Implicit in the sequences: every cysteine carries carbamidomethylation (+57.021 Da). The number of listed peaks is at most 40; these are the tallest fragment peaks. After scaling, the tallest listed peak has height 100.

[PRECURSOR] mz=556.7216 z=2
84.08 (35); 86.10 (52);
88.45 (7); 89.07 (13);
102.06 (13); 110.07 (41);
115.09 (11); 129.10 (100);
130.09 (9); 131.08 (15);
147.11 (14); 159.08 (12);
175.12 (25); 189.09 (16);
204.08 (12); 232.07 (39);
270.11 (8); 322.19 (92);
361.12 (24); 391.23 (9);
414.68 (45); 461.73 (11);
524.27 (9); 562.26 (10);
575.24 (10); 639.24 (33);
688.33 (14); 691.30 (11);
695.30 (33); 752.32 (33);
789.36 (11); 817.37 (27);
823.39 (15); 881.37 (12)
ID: ACELSDM(ox)DR - very high, 99%
PTMs: oxidation on M7; Formula: C41H69N13O19S2; Bonds covered: 4 of 8; From protein: Uncharacterized protein (A0A7M7QY84); Residues: 222-230; Taxon: Nasonia vitripennis; Observed mass: 1111.429 Da
Interpreted peaks: 175.12 = y1, 639.24 = y5, 752.32 = y6, 881.37 = y7, 232.07 = b2, 361.12 = b3, 575.24 = y5-CH4SO, 688.33 = y6-CH4SO, 817.37 = y7-CH4SO, 204.08 = a2, 86.10 = immonium L/I, 102.06 = immonium E

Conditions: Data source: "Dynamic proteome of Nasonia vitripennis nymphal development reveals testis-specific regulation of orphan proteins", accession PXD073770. The sample comes from Nasonia vitripennis. Cleavage enzyme: trypsin. Acquired on Q Exactive HF.